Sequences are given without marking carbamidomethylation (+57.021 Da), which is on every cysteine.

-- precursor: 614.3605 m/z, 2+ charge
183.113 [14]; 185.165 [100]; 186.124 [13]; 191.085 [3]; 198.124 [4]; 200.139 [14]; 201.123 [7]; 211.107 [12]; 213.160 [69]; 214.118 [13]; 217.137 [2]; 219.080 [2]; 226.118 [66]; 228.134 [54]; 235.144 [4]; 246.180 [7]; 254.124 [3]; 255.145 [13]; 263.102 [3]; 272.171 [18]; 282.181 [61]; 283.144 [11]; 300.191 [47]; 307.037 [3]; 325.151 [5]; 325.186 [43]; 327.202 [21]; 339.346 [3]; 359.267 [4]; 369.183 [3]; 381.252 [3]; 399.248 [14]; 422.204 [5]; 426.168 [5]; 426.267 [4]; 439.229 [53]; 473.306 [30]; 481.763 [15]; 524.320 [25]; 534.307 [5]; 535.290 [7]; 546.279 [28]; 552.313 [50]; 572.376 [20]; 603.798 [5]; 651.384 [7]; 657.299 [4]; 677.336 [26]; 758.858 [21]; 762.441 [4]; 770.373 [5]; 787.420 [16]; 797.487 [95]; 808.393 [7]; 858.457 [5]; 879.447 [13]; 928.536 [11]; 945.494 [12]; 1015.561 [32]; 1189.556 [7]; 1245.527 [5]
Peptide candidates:
- VLSMPQVNIVK	near certain, 99%
Modified residues: none | Elemental formula: C55H98N14O15S | Share of listed intensity explained: 73% | Measured neutral mass: 1226.706 Da
Explained peaks: y2 at 246.180 | y3 at 359.267 | y4 at 473.306 | y5 at 572.376 | y7 at 797.487 | y7++ at 399.248 | y8 at 928.536 | y9 at 1015.561 | b2 at 213.160 | b3 at 300.191 | b3-H2O at 282.181 | a2 at 185.165 | LS-H2O internal at 183.113 | VN-CO internal at 186.124 | SM-CO internal at 191.085 | PQ-CO internal at 198.124 | QV-CO internal at 200.139 | LS internal at 201.123 | VN internal at 214.118 | SM internal at 219.080 | PQ internal at 226.118 | QV internal at 228.134 | PQV internal at 325.186 | VNI internal at 327.202 | PQVN internal at 439.229 | PQVNI internal at 552.313 | PQVNIV internal at 651.384

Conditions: Proteins were cut into peptides with trypsin. Data were collected with HCD fragmentation on Q Exactive.